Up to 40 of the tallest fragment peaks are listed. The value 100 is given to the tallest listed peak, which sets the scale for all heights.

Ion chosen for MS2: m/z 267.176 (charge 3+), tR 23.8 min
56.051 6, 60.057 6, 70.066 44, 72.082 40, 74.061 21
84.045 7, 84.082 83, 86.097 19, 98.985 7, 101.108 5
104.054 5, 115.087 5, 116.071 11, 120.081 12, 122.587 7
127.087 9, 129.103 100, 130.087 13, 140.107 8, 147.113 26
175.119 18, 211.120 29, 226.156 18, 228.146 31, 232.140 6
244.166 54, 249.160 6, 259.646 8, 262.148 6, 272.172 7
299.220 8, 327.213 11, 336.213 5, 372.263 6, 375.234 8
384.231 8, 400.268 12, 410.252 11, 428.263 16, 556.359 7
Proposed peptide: ARVTKPK (99%)
Modified residues: none
Calculated mass: 798.5076 Da
Species: Homo sapiens
Precursor neutral mass: 798.506 Da
Order taken from the database: A1-R2
Annotated peaks:
ion	m/z
immonium P	70.066
immonium V	72.082
y1++	74.061
immonium K-NH3	84.082
immonium K	101.108
y2++	122.587
y1-H2O+	129.103
y1-NH3+	130.087
y1+	147.113
b2-NH3+	211.120
y2-H2O+	226.156
b2+	228.146
y2+	244.166
a3+	299.220
b3+	327.213
y3+	372.263
a4+	400.268
b4-H2O+	410.252
b4+	428.263
b5+	556.359

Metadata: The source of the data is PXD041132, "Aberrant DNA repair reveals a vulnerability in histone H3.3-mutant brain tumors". The sample comes from Homo sapiens. The sample: strain: U2OS; material: cells (histone gel bands from total extract). Digestion was done with trypsin. Fragmentation: HCD; instrument: Q Exactive HF.